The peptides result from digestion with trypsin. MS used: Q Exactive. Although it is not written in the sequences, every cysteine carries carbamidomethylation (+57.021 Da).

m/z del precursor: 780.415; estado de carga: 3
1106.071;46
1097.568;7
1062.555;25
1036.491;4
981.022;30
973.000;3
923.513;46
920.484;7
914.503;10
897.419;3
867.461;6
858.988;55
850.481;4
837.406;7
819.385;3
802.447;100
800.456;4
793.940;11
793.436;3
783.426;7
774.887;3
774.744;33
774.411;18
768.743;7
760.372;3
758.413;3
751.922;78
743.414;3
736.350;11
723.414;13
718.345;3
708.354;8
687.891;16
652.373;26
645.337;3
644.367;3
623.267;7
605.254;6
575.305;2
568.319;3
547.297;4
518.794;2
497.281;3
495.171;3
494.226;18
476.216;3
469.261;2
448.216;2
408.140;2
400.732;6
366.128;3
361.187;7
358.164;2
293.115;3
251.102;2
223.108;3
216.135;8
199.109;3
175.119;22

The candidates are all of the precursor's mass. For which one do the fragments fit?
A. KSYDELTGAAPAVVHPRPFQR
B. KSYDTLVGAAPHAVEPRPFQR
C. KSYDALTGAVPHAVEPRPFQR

Candidate A: KSYDELTGAAPAVVHPRPFQR.

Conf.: very strong
Ion assignments:
802.447 → y(15)(2+)
751.922 → y(14)(2+)
858.988 → y(16)(2+)
923.513 → y(17)(2+)
1106.071 → y(20)(2+)
774.744 → p-NH3(3+)
981.022 → y(18)(2+)
652.373 → y(11)(2+)
1062.555 → y(19)(2+)
175.119 → y(1)
774.411 → p-H2O(3+)
494.226 → b(4)
687.891 → y(12)(2+)
723.414 → y(13)(2+)
736.350 → b(6)
793.940 → y(15)-NH3(2+)
914.503 → y(17)-H2O(2+)
708.354 → a(6)
216.135 → b(2)
783.426 → y(6)-NH3
623.267 → b(5)
837.406 → b(7)
1097.568 → y(20)-NH3(2+)
920.484 → y(7)-NH3
361.187 → b(3)-H2O
400.732 → y(6)(2+)
605.254 → b(5)-H2O
850.481 → y(16)-NH3(2+)
800.456 → y(6)
1036.491 → b(10)
547.297 → y(4)
476.216 → b(4)-H2O
743.414 → y(14)-NH3(2+)
718.345 → b(6)-H2O
495.171 → internal SYDE
366.128 → internal SYD
793.436 → y(15)-H2O(2+)
223.108 → internal SY-CO
819.385 → b(7)-H2O
199.109 → b(2)-NH3
518.794 → y(8)(2+)
469.261 → y(7)(2+)
358.164 → internal DEL
251.102 → internal SY
408.140 → internal YDE